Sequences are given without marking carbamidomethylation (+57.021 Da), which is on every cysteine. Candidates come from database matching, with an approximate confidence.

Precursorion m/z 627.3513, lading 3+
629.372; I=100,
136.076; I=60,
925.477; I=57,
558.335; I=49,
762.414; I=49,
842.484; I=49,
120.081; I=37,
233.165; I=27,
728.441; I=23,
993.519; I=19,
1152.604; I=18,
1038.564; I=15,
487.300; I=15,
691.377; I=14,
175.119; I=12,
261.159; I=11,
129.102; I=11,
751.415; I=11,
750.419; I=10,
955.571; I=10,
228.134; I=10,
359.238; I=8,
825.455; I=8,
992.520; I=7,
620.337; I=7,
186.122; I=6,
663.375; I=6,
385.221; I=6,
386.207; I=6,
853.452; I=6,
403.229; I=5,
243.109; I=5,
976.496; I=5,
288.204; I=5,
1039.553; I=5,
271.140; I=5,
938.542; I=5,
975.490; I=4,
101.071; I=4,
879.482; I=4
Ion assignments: 101.071: imm(Q), 120.081: b3-H2O++, 136.076: imm(Y), 175.119: y1, 228.134: internal LN, 271.140: internal AAQ, 288.204: y2, 359.238: y3, 487.300: y4, 558.335: y5, 620.337: b6, 629.372: y6, 691.377: b7, 728.441: y7, 762.414: b8, 825.455: y8-NH3, 842.484: y8, 925.477: b9, 938.542: y9-NH3, 955.571: y9, 1038.564: b10, 1152.604: b11
Peptide call: KAGISYAAYLNVAAQAIR
Estimated confidence: 0.99
Alternative assignments: none
Modified residues: none; Monoisotopic mass: 1879.0316 Da; Intensity explained: 78%; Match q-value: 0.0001; Protein match: ATP synthase subunit epsilon, mitochondrial (ATP15, P21306); Neutral mass: 1879.032 Da; Residues whose order the peaks leave open: K1-Y6

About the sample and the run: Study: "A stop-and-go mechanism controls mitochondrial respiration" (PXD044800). Species: Saccharomyces cerevisiae. Conditions of this sample: material: mitochondria. The proteins had been digested by trypsin. The mass spectrometer was Orbitrap Exploris 480.